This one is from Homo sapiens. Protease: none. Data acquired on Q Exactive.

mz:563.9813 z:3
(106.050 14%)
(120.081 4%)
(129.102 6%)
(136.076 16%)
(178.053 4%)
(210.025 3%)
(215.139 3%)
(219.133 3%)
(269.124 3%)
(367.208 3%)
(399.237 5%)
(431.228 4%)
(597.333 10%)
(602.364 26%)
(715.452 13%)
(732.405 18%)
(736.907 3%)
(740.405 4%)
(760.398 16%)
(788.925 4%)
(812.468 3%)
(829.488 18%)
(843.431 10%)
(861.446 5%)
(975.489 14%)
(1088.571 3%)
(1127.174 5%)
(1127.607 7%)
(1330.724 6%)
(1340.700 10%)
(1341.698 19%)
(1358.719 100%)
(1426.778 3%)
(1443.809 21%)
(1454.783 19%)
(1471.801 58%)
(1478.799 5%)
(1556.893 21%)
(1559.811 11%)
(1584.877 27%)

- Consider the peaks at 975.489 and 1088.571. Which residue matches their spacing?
  The gap comes to 113.082. The residue that fits is leucine or isoleucine (L/I), residue mass 113.084.

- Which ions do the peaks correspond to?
  106.050: y1; 219.133: y2; 602.364: y5; 715.452: y6; 829.488: y7; 788.925: y13 2+; 399.237: b3; 597.333: b5; 760.398: b6; 861.446: b7; 431.228: b7 2+; 975.489: b8; 1088.571: b9; 1358.719: b11; 1471.801: b12; 1584.877: b13; 812.468: y7-NH3; 1559.811: y13-NH3; 843.431: b7-H2O; 1340.700: b11-H2O; 1341.698: b11-NH3; 1454.783: b12-NH3; 215.139: a2; 732.405: a6; 1330.724: a11; 1443.809: a12; 1556.893: a13; 136.076: imm Y

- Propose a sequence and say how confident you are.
    IERPTYTNLNRLIS (very high)

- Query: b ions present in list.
  b3, b5, b6, b7, b8, b9, b11, b12 and b13.

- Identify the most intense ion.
  Ion: b11. m/z: 1358.719. Corresponds to the first 11 residues (IERPTYTNLNR), charge 1+.

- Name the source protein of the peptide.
  Tubulin alpha-1B chain (TUBA1B, P68363), residues 219 to 232; the same sequence is also encoded elsewhere (other genes: 4).

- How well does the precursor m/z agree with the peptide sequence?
  That is an error of +0.7 ppm, since the calculated m/z is 563.9809.